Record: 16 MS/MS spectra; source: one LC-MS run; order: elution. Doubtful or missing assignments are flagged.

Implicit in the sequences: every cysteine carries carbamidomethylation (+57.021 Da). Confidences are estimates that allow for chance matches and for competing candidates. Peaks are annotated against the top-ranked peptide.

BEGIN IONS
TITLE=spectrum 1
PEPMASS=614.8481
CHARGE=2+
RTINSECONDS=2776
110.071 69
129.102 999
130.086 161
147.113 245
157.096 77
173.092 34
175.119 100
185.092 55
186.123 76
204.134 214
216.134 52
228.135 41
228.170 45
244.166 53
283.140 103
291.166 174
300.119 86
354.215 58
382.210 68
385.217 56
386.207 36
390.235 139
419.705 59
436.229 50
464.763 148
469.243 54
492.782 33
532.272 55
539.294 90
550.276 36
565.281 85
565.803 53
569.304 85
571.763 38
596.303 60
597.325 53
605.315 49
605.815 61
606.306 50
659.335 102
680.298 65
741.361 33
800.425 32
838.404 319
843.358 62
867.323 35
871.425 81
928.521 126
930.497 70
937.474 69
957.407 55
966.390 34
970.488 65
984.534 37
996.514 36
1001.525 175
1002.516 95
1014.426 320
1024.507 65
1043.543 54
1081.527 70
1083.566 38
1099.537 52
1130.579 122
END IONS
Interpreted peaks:
ion	m/z
y1	147.113
y4	532.272
y8	930.497
y9	1001.525
b2	228.170
y1-H2O	129.102
y1-NH3	130.086
y3-H2O	385.217
y3-NH3	386.207
b6-NH3^2	291.166
Potential peptides:
1. VKAGELVEQQK [90%]
Bond coverage: 4 of 10
Another precursor seems to contribute: SKGNYDEGFGR/2 at m/z 615.28, with y1 175.119, b2 216.134, y4 436.229, y6 680.298, y7 843.358, y8 957.407, y9 1014.426

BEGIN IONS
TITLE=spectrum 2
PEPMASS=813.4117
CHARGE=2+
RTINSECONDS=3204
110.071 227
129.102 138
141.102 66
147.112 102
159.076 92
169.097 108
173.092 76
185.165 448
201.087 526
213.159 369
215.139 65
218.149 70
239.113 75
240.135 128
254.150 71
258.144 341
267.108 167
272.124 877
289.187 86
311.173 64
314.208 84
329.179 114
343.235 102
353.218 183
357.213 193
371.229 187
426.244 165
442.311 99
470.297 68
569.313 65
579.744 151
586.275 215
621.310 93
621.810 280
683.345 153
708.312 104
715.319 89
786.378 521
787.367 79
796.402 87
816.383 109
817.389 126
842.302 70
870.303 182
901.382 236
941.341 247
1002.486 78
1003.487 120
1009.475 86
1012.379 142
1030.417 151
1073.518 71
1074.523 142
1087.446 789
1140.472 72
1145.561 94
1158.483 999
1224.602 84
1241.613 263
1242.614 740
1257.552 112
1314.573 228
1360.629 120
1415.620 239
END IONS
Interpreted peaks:
ion	m/z
y1	147.112
y7	816.383
y9	1002.486
y10	1073.518
y12	1241.613
y12^2	621.310
b2	201.087
b3	272.124
y1-H2O	129.102
a2	173.092
imm. H	110.071
Potential peptides:
1. AEALPAASVSQTHESK [90%]
Bond coverage: 7 of 15
Another precursor seems to contribute: VLTGVAGEDAECHAAK/2 at m/z 814.39, with b2 213.159, y2 218.149, y3 289.187, b3 314.208, b4 371.229, y4 426.244, b5 470.297, y5 586.275, y6 715.319, y8 901.382, y10 1087.446, y11 1158.483, y12 1257.552, y13 1314.573, y14 1415.620

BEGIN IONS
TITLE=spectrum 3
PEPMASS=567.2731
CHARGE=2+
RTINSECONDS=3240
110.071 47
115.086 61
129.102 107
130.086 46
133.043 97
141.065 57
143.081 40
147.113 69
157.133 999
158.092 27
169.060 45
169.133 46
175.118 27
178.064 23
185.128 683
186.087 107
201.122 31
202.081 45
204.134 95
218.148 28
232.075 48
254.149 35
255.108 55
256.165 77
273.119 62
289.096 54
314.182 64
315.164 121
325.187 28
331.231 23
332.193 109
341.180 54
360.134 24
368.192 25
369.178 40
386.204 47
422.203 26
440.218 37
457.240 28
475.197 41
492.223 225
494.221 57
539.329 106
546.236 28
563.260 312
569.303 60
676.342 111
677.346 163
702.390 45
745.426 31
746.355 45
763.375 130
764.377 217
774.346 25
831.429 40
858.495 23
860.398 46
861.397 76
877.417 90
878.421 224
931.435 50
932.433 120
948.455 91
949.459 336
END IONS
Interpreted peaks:
ion	m/z
y1	147.113
y2	218.148
y3	331.231
y6	702.390
y7	831.429
b2	143.081
b9^2	494.221
y1-H2O	129.102
y1-NH3	130.086
y2-NH3	201.122
a2	115.086
imm. H	110.071
imm. C(cam)	133.043
Potential peptides:
1. AACESFHLAK [90%]
Bond coverage: 6 of 9

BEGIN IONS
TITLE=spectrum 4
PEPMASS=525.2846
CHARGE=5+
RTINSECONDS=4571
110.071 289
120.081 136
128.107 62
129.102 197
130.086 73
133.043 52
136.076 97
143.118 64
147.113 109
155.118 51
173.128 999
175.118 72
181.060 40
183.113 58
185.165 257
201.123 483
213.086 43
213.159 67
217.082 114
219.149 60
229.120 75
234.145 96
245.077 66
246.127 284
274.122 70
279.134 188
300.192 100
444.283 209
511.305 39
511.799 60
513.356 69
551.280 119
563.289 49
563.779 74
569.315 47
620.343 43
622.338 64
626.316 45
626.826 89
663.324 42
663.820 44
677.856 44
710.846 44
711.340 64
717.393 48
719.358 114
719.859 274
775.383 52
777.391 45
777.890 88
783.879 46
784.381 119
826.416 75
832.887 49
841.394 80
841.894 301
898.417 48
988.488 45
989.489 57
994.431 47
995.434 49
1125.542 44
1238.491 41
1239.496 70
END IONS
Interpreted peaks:
ion	m/z
y1	147.113
y4	444.283
y6	717.393
b2	201.123
b3	300.192
y1-H2O	129.102
y1-NH3	130.086
b2-H2O	183.113
a2	173.128
imm. H	110.071
Potential peptides:
1. TVVTEHTLHQHTISALHWSPTVK [60%]

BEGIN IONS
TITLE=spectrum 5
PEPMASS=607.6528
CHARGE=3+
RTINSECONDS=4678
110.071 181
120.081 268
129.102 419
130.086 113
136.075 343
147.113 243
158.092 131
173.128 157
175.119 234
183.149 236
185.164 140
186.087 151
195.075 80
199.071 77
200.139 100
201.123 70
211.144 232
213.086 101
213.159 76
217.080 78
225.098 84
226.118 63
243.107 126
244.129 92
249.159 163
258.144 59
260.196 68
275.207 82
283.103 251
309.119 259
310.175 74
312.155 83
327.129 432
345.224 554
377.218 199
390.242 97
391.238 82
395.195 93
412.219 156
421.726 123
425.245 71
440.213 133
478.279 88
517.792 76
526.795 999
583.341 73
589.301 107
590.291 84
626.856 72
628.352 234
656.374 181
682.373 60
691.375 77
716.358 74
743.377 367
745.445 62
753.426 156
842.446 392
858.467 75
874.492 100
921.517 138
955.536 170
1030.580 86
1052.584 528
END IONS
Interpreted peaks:
ion	m/z
y1	175.119
y6	656.374
y7	753.426
y7^2	377.218
y9	921.517
b2	225.098
y1-NH3	158.092
imm. H	110.071
imm. F	120.081
Potential peptides:
1. SHDGDKFIPAPPSSPLR [90%]
Bond coverage: 5 of 16

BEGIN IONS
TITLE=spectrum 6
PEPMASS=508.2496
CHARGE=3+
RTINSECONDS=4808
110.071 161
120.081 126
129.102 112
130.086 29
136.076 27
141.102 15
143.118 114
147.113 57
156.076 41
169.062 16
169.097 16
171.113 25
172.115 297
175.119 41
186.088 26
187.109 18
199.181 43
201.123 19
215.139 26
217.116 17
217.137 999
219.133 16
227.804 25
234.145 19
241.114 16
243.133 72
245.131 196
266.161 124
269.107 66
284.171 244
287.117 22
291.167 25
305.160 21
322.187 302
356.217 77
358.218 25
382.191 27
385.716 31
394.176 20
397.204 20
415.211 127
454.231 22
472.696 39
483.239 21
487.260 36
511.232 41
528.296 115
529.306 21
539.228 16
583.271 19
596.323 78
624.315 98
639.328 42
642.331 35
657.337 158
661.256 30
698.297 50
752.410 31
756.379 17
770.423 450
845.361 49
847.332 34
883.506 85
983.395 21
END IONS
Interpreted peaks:
ion	m/z
y1	147.113
y2	234.145
y3	394.176
b2	186.088
y1-H2O	129.102
y1-NH3	130.086
y2-NH3	217.116
b2-NH3	169.062
Potential peptides:
1. ANLIKEAEEMCSK [90%]
Bond coverage: 4 of 12
Another precursor seems to contribute: MILEIMHK/2 at m/z 507.78, with b2 245.131, y2 284.171, b3 358.218, y3 415.211, b4 487.260, y4 528.296, y5 657.337, y6 770.423, y7 883.506

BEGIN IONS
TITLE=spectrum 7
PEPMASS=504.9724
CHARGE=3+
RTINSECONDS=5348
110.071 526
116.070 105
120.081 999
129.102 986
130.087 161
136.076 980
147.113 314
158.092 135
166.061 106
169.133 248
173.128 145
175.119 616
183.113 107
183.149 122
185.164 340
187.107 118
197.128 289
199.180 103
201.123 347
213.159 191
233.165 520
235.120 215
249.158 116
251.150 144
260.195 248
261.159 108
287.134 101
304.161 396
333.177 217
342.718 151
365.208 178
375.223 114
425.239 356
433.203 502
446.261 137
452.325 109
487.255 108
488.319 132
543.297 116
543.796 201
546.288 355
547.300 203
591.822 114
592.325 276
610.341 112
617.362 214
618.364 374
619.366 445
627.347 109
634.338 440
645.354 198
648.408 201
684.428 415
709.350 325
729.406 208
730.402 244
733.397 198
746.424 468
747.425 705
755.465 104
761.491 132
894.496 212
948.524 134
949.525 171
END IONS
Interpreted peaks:
ion	m/z
y1	147.113
y2	260.195
y3	375.223
y6	684.428
y6^2	342.718
y7	755.465
b5	546.288
b6	645.354
y1-H2O	129.102
y1-NH3	130.087
a6	617.362
Potential peptides:
1. TKQSTVLAPVIDLK [90%]
Bond coverage: 7 of 13

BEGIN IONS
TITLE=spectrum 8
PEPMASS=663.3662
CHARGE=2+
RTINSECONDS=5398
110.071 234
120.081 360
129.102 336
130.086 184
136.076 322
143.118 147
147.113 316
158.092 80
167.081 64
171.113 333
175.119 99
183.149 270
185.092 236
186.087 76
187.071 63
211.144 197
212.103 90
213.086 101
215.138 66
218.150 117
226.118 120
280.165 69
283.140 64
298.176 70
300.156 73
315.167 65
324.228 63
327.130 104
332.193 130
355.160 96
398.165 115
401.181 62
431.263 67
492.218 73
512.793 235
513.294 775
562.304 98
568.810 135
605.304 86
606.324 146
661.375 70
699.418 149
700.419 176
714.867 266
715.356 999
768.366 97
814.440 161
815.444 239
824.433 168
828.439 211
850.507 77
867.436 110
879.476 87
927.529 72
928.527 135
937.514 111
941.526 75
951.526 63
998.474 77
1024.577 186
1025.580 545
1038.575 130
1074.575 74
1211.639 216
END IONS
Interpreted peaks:
ion	m/z
y1	175.119
y6	715.356
y7	828.439
y8	941.526
y9	1038.575
y1-NH3	158.092
Potential peptides:
1. LSSPLLPSQPMR [90%]
Bond coverage: 5 of 11
Another precursor seems to contribute: DPNAYPQEHLYVMVNAK/3 at m/z 663.65, with y1 147.113, b2 213.086, y2 218.150, b3 327.130, y3 332.193, b4 398.165, y4 431.263, y5 562.304, y7 824.433, y8 937.514, y9 1074.575

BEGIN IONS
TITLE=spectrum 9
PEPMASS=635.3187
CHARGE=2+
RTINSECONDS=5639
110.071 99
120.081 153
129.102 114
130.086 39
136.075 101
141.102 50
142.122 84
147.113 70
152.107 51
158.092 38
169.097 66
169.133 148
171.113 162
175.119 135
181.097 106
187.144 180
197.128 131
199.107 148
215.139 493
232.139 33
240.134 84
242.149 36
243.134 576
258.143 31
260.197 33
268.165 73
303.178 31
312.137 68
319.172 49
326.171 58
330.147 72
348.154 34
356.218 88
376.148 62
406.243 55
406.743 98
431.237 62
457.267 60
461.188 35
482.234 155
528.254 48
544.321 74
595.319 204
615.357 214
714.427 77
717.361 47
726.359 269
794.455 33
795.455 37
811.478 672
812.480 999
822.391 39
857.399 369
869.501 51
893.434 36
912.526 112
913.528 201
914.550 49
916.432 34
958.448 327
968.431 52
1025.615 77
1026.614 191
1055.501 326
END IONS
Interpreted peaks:
ion	m/z
y1	175.119
y2	232.139
y3	319.172
y4	482.234
y5	595.319
y6	726.359
y7	857.399
y8	958.448
y9	1055.501
y9^2	528.254
b2	215.139
y1-NH3	158.092
b2-H2O	197.128
a2	187.144
internal PTM-H2O	312.137
internal PTM	330.147
internal PTMM	461.188
imm. Y	136.075
Potential peptides:
1. LTPTMMLYSGR [99%]
Bond coverage: 9 of 10

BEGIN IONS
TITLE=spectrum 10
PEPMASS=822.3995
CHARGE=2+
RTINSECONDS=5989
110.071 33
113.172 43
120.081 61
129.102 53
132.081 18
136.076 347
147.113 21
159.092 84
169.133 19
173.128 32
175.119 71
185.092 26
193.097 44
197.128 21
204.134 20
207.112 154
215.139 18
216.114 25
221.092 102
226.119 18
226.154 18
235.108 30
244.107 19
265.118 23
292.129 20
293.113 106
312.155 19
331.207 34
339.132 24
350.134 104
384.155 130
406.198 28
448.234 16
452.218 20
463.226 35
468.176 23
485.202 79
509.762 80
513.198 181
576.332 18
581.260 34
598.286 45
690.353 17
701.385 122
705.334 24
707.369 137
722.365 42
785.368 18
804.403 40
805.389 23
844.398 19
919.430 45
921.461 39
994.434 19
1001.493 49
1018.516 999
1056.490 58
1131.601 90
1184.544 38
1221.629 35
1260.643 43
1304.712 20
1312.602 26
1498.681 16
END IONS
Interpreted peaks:
ion	m/z
y1	175.119
y4	576.332
y5	707.369
y7	921.461
y8	1018.516
y8^2	509.762
y9	1131.601
y10	1260.643
b2	221.092
b3	384.155
b4	513.198
y8-NH3	1001.493
a2	193.097
a4	485.202
internal PV-CO	169.133
internal PV	197.128
internal YE-CO	265.118
internal YE	293.113
internal PVD	312.155
internal GYE	350.134
internal YEI	406.198
imm. Y	136.076
Potential peptides:
1. YGYEIPVDMLCKR [99%]
Bond coverage: 8 of 12
Another precursor seems to contribute: SFGWDSSEAWQQHDVQELCR/3 at m/z 822.35, with b2 235.108, b3 292.129, y3 448.234, y5 705.334, y6 804.403, y7 919.430, y8 1056.490, y9 1184.544, y10 1312.602, y11 1498.681

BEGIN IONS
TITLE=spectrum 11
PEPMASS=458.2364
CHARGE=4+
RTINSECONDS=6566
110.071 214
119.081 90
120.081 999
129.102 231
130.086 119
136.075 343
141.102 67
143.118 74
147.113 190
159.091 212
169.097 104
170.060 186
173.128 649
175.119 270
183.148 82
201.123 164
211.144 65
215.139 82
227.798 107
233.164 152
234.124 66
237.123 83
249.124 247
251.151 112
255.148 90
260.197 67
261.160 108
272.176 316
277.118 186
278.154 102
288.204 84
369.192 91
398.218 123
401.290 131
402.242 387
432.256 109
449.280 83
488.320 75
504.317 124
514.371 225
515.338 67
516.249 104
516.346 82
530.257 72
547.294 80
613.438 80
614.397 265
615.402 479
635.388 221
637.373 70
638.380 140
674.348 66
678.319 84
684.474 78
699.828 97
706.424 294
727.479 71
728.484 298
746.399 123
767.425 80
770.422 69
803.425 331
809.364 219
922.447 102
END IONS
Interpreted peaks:
ion	m/z
y1	175.119
y3	432.256
y5	678.319
y6	809.364
y7	922.447
y8^2	530.257
b2	201.123
b6-H2O	638.380
a2	173.128
imm. H	110.071
Potential peptides:
1. SILTQIDHIMMDKER [99%]
Bond coverage: 7 of 14

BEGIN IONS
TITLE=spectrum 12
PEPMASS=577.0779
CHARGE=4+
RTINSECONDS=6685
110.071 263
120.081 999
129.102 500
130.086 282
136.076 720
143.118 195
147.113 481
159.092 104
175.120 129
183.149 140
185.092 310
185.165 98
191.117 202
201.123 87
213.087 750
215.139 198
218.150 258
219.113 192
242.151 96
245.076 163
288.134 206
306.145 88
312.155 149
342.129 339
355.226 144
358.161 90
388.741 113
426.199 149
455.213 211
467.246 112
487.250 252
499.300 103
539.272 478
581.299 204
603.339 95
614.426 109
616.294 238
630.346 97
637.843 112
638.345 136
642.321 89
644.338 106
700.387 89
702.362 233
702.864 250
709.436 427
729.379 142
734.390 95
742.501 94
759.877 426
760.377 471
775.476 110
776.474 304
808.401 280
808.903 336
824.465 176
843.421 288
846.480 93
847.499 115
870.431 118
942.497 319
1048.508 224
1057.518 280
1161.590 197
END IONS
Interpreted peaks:
ion	m/z
y1	147.113
y5	614.426
y16^3	630.346
b11^2	644.338
y1-H2O	129.102
y1-NH3	130.086
imm. F	120.081
imm. Y	136.076
Potential peptides:
1. FRLENGKEELALYQIQLLK [60%]

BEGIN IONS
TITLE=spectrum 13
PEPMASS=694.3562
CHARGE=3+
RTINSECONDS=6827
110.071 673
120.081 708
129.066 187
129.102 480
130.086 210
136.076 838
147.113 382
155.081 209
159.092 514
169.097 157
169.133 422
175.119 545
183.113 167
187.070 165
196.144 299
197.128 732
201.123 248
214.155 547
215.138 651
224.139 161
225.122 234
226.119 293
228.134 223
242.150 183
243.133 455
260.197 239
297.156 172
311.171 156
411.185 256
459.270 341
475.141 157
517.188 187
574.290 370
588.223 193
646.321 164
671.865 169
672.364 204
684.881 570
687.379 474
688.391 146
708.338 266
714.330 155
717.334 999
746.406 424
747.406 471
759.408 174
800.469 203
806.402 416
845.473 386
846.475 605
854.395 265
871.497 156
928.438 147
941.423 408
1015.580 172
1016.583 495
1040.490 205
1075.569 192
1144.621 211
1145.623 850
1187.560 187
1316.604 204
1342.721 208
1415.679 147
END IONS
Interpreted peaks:
ion	m/z
y1	175.119
y6	717.334
y7	854.395
y8	941.423
y9	1040.490
y10	1187.560
y11	1316.604
y12	1415.679
y12^2	708.338
y14^2	806.402
b2	243.133
b2-H2O	225.122
a2	215.138
internal NPV	311.171
imm. H	110.071
imm. F	120.081
Potential peptides:
1. ELLNPVVEFVSHPSPTCR [99%]
Bond coverage: 10 of 17

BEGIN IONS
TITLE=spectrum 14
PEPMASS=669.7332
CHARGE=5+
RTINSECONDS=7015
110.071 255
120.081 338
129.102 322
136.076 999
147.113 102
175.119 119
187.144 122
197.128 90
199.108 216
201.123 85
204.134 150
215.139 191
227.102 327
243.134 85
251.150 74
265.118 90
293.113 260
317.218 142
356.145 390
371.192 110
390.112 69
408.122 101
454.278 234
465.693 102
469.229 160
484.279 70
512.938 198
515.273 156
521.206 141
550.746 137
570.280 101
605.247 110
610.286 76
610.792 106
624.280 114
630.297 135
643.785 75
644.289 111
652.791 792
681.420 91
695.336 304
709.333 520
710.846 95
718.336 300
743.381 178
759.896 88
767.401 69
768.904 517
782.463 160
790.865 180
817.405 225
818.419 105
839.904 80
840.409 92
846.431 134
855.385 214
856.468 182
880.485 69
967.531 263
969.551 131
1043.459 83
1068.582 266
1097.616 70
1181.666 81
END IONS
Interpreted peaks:
ion	m/z
y1	147.113
y2	204.134
y3	317.218
y4	454.278
y9	967.531
y10	1068.582
y11	1181.666
y14^2	768.904
y14^3	512.938
b8^2	465.693
b9	1043.459
b10^2	550.746
b11^2	624.280
b12^2	652.791
b13^2	709.333
b14^2	790.865
b15^2	855.385
y1-H2O	129.102
y14-H2O^2	759.896
b12-H2O^2	643.785
internal TI-CO	187.144
internal VP	197.128
internal PE-CO	199.108
internal TI	215.139
internal PE	227.102
internal IH	251.150
internal YE-CO	265.118
internal YE	293.113
internal PEE	356.145
internal PEEL	469.229
internal PEELT	570.280
imm. H	110.071
imm. F	120.081
imm. Y	136.076
b12-H2O^2 13C	644.289
Potential peptides:
1. KMGEDMHTIGFGIYEVPEELTGQTNIHLGK [99%]
Bond coverage: 16 of 29
Another precursor seems to contribute: LEQLLLDGPWR/2 at m/z 670.37, with y1 175.119, b2 243.134, b3 371.192, b4 484.279, y4 515.273, y5 630.297, y6 743.381, y7 856.468, y8 969.551, y9 1097.616

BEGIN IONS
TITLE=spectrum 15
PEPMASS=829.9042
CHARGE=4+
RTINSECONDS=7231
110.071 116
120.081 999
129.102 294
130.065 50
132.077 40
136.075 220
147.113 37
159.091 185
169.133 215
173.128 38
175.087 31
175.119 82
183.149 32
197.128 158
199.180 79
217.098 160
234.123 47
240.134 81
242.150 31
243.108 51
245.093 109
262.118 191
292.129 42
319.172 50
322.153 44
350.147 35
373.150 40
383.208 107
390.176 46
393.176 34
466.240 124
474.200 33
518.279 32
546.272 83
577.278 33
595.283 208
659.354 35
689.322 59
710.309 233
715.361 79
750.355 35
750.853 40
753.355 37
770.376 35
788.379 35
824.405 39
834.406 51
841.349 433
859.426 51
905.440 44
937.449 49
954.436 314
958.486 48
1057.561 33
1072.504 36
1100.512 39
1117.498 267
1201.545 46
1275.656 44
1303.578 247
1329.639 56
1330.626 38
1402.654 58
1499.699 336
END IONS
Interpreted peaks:
ion	m/z
y1	175.119
y3	319.172
y4	466.240
y5	595.283
y6	710.309
y7	841.349
y8	954.436
y9	1117.498
y10	1303.578
y11	1402.654
y12	1499.699
y12^2	750.355
b2	262.118
b3	390.176
b20^3	788.379
y5-H2O	577.278
b2-NH3	245.093
b3-NH3	373.150
b4-NH3	474.200
a2	234.123
internal VP-CO	169.133
internal VP	197.128
internal QL	242.150
internal NQ	243.108
internal YQ	292.129
internal WY-CO	322.153
internal WY	350.147
internal PVW	383.208
internal QTY	393.176
internal PVWY	546.272
internal PVWYI	659.354
imm. H	110.071
imm. F	120.081
imm. Y	136.075
imm. W	159.091
y12^2 13C	750.853
Potential peptides:
1. FNQTYQLAHGTAEEKVPVWYIMDEFGSR [90%]
Bond coverage: 13 of 27

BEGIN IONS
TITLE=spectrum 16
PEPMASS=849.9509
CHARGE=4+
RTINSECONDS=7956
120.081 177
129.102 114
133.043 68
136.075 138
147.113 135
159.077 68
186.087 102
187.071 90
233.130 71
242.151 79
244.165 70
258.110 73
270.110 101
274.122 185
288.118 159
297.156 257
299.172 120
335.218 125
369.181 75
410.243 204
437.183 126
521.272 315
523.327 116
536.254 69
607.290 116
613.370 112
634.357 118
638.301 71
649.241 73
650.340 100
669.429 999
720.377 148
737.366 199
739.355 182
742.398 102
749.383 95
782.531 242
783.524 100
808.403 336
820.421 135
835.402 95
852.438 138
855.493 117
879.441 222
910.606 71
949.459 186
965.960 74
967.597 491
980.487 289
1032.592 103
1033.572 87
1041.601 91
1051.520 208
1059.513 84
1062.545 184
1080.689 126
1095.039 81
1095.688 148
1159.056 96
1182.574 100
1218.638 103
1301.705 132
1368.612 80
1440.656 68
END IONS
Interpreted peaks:
ion	m/z
y1	147.113
y6	669.429
y6^2	335.218
y9	967.597
b2	187.071
b3	288.118
b19^2	1059.513
b21^2	1159.056
y1-H2O	129.102
b3-H2O	270.110
b4-H2O	369.181
a2	159.077
internal VAA	242.151
internal PAQ	297.156
internal QLG	299.172
internal QLPA	410.243
internal PAQLL	523.327
imm. F	120.081
imm. Y	136.075
Potential peptides:
1. ADTVNQILHAFDDSKEYVAAQLGQLPAQLLK [90%]
Bond coverage: 7 of 30
Another precursor seems to contribute: LCYVALDFEQEMATAASSSSLEK/3 at m/z 850.73, with b2 274.122, b3 437.183, b4 536.254, b5 607.290, y6 650.340, b6 720.377, y7 737.366, y8 808.403, b7 835.402, y9 879.441, y10 980.487, y11 1051.520, b11 1368.612

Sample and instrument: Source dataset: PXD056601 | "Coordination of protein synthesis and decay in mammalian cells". Species of origin: Mus musculus. FASP digestion (TCEP reduction, iodoacetamide alkylation, trypsin/LysC), C18 StageTip desalting; nanoLC on 50 cm C18 column, 150 min gradient, Orbitrap Exploris 480, data-dependent HCD acquisition, label-free quantification. The proteins were cleaved with trypsin. Recorded with HCD fragmentation (instrument: Orbitrap Exploris 480).